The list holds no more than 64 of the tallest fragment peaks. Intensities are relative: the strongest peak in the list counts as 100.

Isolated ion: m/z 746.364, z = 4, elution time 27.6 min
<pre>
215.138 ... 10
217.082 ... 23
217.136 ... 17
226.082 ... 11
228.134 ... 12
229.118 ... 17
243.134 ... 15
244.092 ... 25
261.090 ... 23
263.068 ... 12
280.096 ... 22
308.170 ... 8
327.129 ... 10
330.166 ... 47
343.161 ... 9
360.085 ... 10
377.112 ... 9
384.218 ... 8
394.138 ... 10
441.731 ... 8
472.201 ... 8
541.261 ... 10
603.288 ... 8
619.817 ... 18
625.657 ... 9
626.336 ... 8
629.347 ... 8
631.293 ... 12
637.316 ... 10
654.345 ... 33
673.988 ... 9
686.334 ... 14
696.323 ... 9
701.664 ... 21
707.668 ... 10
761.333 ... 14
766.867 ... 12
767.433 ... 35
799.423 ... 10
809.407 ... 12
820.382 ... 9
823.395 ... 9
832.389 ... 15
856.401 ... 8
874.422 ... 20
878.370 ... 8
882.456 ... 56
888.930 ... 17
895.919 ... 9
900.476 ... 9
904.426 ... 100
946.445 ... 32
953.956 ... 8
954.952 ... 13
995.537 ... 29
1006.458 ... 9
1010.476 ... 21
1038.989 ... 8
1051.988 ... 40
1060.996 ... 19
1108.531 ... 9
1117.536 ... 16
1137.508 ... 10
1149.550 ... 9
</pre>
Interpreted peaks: [(280.096, "y2"), (394.138, "y3"), (308.170, "b3"), (766.867, "b13(2+)"), (832.389, "b14(2+)"), (888.930, "b15(2+)"), (946.445, "b16(2+)"), (631.293, "b16(3+)"), (1010.476, "b17(2+)"), (673.988, "b17(3+)"), (1060.996, "b18(2+)"), (707.668, "b18(3+)"), (1117.536, "b19(2+)"), (263.068, "y2-NH3"), (377.112, "y3-NH3"), (1051.988, "b18-H2O(2+)"), (1108.531, "b19-H2O(2+)")]
Peptide call: VAHAK(+57.02)EENLSMHQMLDQTLLELNNM(+15.99)
Probability: 10%
Runners-up: VAHAKEENLSMH(+57.02)QMLDQTLLELNNM(+15.99) - 10%; VAHAKEENLSM(+57.02)HQMLDQTLLELNNM(+15.99) - 5%; other - 75%
These differ only in where the modification sits.
Neutral mass: 2981.427 Da

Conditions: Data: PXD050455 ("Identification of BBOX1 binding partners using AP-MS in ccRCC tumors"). The biological source of the sample is Homo sapiens. Tumor lysates were ultracentrifuged and about 60 mg protein was immunoprecipitated with HA-agarose. Eluates in 8M urea were TCA-precipitated, reduced, alkylated, trypsin-digested and C18-desalted. Technical duplicates were run on Easy nLC 1200 with Q Exactive HF. The sample: material: cell-derived xenograft tumor; extract: HA-agarose immunoprecipitate, tryptic digest. The digestion used trypsin. Instrument = Q Exactive HF; fragmentation = HCD.